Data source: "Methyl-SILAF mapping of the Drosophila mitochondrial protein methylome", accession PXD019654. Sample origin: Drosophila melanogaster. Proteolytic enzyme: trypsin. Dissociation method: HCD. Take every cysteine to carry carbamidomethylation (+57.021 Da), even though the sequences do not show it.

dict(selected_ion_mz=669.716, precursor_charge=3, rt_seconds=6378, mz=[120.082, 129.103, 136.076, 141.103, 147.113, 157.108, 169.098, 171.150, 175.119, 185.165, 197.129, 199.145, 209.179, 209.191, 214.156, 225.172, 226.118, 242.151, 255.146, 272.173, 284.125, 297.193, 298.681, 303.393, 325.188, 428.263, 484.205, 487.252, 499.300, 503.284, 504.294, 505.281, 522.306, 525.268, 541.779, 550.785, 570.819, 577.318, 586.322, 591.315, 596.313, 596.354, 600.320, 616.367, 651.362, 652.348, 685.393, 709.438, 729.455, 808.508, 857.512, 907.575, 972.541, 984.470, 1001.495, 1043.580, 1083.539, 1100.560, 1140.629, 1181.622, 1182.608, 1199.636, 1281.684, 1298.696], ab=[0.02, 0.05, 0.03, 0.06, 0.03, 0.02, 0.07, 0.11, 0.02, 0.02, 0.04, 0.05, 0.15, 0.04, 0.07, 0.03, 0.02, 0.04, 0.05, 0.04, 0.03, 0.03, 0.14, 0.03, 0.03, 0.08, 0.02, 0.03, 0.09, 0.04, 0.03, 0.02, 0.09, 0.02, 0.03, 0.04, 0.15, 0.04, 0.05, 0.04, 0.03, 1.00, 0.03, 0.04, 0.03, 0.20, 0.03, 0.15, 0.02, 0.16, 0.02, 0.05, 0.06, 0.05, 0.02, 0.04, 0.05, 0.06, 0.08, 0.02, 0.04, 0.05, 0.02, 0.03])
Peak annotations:
141.103: internal PA-CO
157.108: y1-H2O+
169.098: internal PA
171.150: internal VV-CO
175.119: y1+
197.129: internal VP
199.145: internal VV
214.156: a2+
226.118: internal PAG
242.151: b2+
255.146: y2-NH3+
272.173: y2+
298.681: y6++
325.188: internal PAGV
428.263: y4+
484.205: b5-NH3+
499.300: y5+
541.779: b11-H2O++
550.785: b11++
591.315: b12-H2O++
596.354: y6+
600.320: b12++
709.438: y7+
808.508: y8+
907.575: y9+
984.470: b10-NH3+
1001.495: b10+
1083.539: b11-NH3+
1100.560: b11+
1181.622: b12-H2O+
1182.608: b12-NH3+
1199.636: b12+
1281.684: b13-NH3+
1298.696: b13+
Hits:
#1 QLGDSLKGSDVVVIPAGVPR - 0.99
Modified residues: none | Calculated mass: 2006.1160 Da | Matched intensity: 65% | Bond coverage: 10 of 19 | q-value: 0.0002 | Stretches of unproven order: Q1-L2, G3-D10, G17-V18